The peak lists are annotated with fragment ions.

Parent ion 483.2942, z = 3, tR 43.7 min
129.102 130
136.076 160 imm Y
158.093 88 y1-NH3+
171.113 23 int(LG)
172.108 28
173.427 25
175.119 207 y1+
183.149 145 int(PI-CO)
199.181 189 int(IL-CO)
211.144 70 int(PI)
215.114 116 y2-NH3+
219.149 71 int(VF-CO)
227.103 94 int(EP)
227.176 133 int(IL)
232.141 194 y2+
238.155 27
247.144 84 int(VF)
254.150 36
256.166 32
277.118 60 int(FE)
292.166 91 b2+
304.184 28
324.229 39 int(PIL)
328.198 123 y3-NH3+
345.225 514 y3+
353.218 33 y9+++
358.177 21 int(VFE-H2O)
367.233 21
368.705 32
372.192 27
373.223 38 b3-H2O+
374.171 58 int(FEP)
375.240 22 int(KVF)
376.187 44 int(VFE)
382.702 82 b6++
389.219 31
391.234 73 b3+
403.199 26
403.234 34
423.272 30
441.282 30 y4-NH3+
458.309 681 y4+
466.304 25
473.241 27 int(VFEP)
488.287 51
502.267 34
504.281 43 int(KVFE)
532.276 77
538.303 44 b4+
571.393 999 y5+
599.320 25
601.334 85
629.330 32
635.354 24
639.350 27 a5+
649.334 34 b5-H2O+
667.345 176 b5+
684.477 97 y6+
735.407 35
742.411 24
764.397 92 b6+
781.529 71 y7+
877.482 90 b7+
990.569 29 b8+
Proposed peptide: YKVFEPILLLGR
Assignment confidence: 0.98
Other candidates: none close
Mods: none; Chemical formula: C71H114N16O16; Theoretical neutral mass: 1446.8599 Da; Cleavages seen: 10 of 11; Source protein: 40S ribosomal protein S16 (BVRB_3g070690, A0A0J8E5V8); Species: Beta vulgaris; Observed mass: 1446.861 Da; Order not shown by the fragments: Y1-K2

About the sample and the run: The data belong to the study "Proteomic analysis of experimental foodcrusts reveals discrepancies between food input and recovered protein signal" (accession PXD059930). The digestion used trypsin. How were the spectra acquired? On Orbitrap Fusion, using HCD.